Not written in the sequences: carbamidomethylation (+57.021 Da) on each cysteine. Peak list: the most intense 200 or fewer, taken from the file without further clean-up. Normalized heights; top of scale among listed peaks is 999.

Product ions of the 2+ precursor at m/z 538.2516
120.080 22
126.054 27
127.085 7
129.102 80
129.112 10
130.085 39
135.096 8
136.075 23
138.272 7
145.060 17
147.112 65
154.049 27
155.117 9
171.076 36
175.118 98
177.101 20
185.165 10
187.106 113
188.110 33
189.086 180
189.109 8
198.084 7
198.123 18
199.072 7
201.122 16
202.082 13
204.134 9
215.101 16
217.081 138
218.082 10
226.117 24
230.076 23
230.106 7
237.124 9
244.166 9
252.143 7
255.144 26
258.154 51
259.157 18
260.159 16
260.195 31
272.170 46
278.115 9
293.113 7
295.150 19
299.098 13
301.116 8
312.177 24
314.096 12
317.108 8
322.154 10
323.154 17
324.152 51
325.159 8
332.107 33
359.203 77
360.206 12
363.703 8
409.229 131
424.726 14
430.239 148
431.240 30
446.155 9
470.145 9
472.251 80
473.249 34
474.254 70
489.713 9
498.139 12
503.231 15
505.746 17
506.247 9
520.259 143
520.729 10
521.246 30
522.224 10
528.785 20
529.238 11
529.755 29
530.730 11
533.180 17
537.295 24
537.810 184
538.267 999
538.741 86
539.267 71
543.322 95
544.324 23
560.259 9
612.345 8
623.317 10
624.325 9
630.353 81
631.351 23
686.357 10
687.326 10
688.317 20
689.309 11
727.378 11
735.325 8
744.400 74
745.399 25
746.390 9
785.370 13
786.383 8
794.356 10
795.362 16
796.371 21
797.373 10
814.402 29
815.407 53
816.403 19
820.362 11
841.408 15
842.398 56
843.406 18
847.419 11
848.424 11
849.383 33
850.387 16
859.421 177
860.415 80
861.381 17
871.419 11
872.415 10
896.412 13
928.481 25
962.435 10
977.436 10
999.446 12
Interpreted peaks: R immonium = 129.112; y1 = 175.118; a2 = 189.086; b2-H2O = 199.072; int. SL = 201.122; int. NS = 202.082; b2 = 217.081; b2 iso1 = 218.082; int. DN = 230.076; y2-NH3 = 255.144; y2 = 272.170; int. DNS-H2O = 299.098; b3-H2O = 314.096; int. DNS = 317.108; b3 = 332.107; y3 = 359.203; y3 iso1 = 360.206; y4 = 430.239; y4 iso1 = 431.240; b5 = 533.180; y5 = 543.322; y5 iso1 = 544.324; y6-H2O = 612.345; y6 = 630.353; y6 iso1 = 631.351; y7 = 744.400; y7 iso1 = 745.399; y8-H2O = 841.408; y8-NH3 = 842.398; y8-NH3 iso1 = 843.406; y8 = 859.421
Candidate: SEDNSLASPR
How sure: probable
Alternatives: none in contention
Modified residues: none
Molecular formula: C42H70N14O19
Theoretical neutral mass: 1074.4942 Da
Matched intensity: 30%
Bond coverage: 8 of 9
Protein match: Serine/threonine-protein phosphatase 4 regulatory subunit 3-like central domain-containing protein (smk-1, H2KYN6)
Location: 827-836
Observed mass: 1074.489 Da
Residues whose order the peaks leave open: S1-E2

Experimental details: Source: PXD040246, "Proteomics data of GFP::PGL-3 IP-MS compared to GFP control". The biological source of the sample is Caenorhabditis elegans. Recorded for this sample: material: embryos; treatment: heat stress (26 °C); extract: GFP-Trap immunoprecipitation. The protease here was trypsin. Which instrument and fragmentation? Orbitrap Exploris 480 and HCD.